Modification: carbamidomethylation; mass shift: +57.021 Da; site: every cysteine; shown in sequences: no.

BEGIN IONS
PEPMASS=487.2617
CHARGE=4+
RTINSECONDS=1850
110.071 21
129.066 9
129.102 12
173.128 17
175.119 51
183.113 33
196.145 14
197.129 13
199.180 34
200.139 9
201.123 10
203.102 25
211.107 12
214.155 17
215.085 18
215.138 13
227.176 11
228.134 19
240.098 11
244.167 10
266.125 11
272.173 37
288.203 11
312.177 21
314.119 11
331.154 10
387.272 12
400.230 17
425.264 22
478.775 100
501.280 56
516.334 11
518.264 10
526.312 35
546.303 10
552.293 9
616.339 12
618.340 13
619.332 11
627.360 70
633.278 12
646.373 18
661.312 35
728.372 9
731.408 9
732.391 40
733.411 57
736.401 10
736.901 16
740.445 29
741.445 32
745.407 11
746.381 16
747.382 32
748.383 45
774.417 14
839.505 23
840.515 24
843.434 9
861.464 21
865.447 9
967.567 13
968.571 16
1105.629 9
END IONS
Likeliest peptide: LNTEQQQHQVITTLHR
Est. probability: 0.99
Calculated monoisotopic mass: 1945.0130 Da
Error: +2.4 ppm
Cleavages seen: 9 of 15
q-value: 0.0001
Source protein: SWI2/SNF2 ISWI-like (AT hook) (TGME49_273870, S8F5C2)
Location: 394-409
Organism: Toxoplasma gondii
Order not shown by the fragments: L1-N2, T3-H8
Fragment ions:
- 110.071: immonium H
- 175.119: y1+
- 200.139: a2+
- 211.107: b2-NH3+
- 228.134: b2+
- 312.177: y2+
- 425.264: y3+
- 526.312: y4+
- 627.360: y5+
- 736.401: y12-NH3++
- 736.901: y12-NH3++ isotope
- 740.445: y6+
- 839.505: y7+
- 840.515: y7+ isotope
- 967.567: y8+
- 968.571: y8+ isotope

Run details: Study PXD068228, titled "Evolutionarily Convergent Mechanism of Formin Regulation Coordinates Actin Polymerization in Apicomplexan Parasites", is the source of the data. The specimen is from Toxoplasma gondii ME49. Recorded for this sample: strain: ME49; extract: in-gel tryptic digest. The digesting enzyme was trypsin. Acquisition was done on Orbitrap Eclipse.